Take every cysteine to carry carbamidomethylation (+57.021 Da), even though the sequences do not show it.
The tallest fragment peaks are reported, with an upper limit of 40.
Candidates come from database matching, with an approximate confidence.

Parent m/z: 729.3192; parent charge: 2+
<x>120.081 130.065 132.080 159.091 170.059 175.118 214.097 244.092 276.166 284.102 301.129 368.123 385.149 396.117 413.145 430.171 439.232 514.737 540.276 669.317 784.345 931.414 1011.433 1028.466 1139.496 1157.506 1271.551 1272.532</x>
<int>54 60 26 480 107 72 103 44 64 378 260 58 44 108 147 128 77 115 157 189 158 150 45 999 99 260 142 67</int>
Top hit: WNEPFDETYTR [99%]
PTMs: none
Formula: C66H88N16O22
Calculated monoisotopic mass: 1456.6259 Da
Mass error: -1.4 ppm
Taxon: Homo sapiens
Fragment annotation:
- 175.118: y1
- 276.166: y2
- 439.232: y3
- 540.276: y4
- 669.317: y5
- 784.345: y6
- 931.414: y7
- 1028.466: y8
- 514.737: y8 2+
- 1157.506: y9
- 1271.551: y10
- 301.129: b2
- 430.171: b3
- 1011.433: y8-NH3
- 1139.496: y9-H2O
- 284.102: b2-NH3
- 413.145: b3-NH3
- 244.092: internal NE
- 120.081: Imm-F
- 159.091: Imm-W

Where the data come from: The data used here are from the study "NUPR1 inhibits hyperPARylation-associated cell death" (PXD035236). Origin (species): Homo sapiens. The sample: strain: MiaPaCa-2; material: cell lysate immunoprecipitate; treatment: glucose starvation; time: 24 h; extract: anti-GFP immunoprecipitation (GFP-Trap). The enzyme used for digestion was trypsin. Instrument used: Q Exactive Plus. Fragmentation used: HCD.